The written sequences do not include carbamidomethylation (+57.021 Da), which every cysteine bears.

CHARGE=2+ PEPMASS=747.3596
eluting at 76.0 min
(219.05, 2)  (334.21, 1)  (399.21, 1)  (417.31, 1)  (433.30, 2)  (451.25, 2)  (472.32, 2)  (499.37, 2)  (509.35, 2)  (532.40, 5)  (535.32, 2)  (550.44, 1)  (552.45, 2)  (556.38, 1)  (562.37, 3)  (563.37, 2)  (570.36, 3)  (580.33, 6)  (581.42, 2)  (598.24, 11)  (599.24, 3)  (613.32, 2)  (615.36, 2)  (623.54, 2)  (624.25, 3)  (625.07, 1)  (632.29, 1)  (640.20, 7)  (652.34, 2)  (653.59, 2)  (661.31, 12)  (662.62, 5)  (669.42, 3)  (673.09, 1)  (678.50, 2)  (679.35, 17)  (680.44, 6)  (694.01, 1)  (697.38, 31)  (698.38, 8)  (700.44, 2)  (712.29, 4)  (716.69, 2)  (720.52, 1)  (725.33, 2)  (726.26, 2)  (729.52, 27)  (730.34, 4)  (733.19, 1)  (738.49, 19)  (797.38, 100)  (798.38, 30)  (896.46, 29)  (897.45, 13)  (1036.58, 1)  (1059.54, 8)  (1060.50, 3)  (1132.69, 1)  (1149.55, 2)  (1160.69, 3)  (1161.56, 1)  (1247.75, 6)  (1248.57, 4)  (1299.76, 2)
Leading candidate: VFSTYVPSGSMYR 99%
PTMs: none
Calculated monoisotopic mass: 1492.7021 Da
Precursor mass error: +1.7 ppm
Share of listed intensity explained: 71%
Bond coverage: 7 of 12
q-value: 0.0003
Protein match: Uncharacterized glycosyltransferase YwdF (ywdF, P39614)
Position in protein: 144-156
Protein's organism: Bacillus subtilis
Order not shown by the fragments: V1-F2, G9-R13
Ions assigned: 451.25 y3-H2O, 570.36 a5, 580.33 b5-H2O, 581.42 b5-H2O isotope, 598.24 b5, 599.24 b5 isotope, 613.32 y5, 615.36 y11-H2O++, 624.25 y11++, 669.42 a6, 679.35 b6-H2O, 680.44 b6-H2O isotope, 697.38 b6, 698.38 b6 isotope, 700.44 y6, 738.49 prec-H2O++, 797.38 y7, 798.38 y7 isotope, 896.46 y8, 897.45 y8 isotope, 1059.54 y9, 1060.50 y9 isotope, 1160.69 y10, 1161.56 y10 isotope

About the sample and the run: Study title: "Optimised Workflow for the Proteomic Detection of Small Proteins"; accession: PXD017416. The biological source of the sample is Bacillus subtilis subsp. subtilis str. 168. Experimental condition: strain: 168 trp+; material: cells; extract: trypsin digest; method: LTQ Orbitrap Elite, CID. Protein cleavage by trypsin. Peptide fragmentation: CID. Fragments were measured at unit resolution, so match them within 0.5 m/z.